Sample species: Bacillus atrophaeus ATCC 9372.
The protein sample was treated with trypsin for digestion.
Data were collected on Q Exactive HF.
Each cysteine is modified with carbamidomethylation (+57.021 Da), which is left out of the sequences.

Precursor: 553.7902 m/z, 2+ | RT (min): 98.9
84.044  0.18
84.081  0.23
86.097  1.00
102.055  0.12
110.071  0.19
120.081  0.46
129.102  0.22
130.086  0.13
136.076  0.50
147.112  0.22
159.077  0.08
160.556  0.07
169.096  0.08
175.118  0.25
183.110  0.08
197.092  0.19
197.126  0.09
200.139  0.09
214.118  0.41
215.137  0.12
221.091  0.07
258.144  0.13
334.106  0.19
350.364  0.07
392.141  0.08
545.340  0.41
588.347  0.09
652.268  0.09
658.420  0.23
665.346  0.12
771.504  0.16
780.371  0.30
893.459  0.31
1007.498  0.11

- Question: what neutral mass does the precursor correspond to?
  Evaluating 2 × (m/z − 1.00728) gives 1105.566 Da.

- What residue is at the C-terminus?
  K = lysine.

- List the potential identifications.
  {"VNLDEFLEK": "very strong"}

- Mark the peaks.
  - imm E-H2O, 84.044
- imm K-NH3, 84.081
- imm L/I, 86.097
- imm E, 102.055
- imm F, 120.081
- y1-H2O, 129.102
- y1-NH3, 130.086
- y1, 147.112
- b2-NH3, 197.092
- b2, 214.118
- y2-H2O, 258.144
- internal DEF, 392.141
- y5, 665.346
- y6, 780.371
- y7, 893.459
- y8, 1007.498

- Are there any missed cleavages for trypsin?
  No missed cleavages.

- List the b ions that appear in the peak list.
  b2.